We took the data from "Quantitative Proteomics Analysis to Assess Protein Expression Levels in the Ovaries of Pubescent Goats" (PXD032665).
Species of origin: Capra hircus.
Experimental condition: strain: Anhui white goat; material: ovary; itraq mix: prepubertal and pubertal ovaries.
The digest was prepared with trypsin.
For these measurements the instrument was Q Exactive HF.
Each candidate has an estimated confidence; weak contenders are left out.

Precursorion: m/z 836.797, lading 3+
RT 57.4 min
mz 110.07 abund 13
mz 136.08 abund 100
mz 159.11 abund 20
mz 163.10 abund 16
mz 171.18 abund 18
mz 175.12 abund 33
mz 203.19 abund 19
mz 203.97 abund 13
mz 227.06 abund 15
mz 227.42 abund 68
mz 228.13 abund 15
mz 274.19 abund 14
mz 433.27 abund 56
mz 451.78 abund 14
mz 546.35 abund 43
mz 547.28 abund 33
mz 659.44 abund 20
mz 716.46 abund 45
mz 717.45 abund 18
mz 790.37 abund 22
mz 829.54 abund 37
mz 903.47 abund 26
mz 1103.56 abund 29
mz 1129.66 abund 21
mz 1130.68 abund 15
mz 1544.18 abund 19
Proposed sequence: (itraq8)-QLIGIQDGYLSLLQDSGEVR
Est. probability: 0.90
Modified residues: an iTRAQ 8-plex tag on the N-terminus | Elemental formula: C103[13C]7H182N29[15N]O36 | Bonds covered: 12 of 19 | Taxon: Capra hircus | Peptide ends: one end was not made by the enzyme | Residues the ladder does not order: Q6-G8, Y9-L10, S11-L12, Q14-D15, S16-E18
Fragment annotation: y1 = 175.12; y2 = 274.19; y5 = 547.28; y7 = 790.37; y8 = 903.47; y10 = 1103.56; b1 = 433.27; b2 = 546.35; b3 = 659.44; b4 = 716.46; b5 = 829.54; b8 = 1129.66; immonium Y = 136.08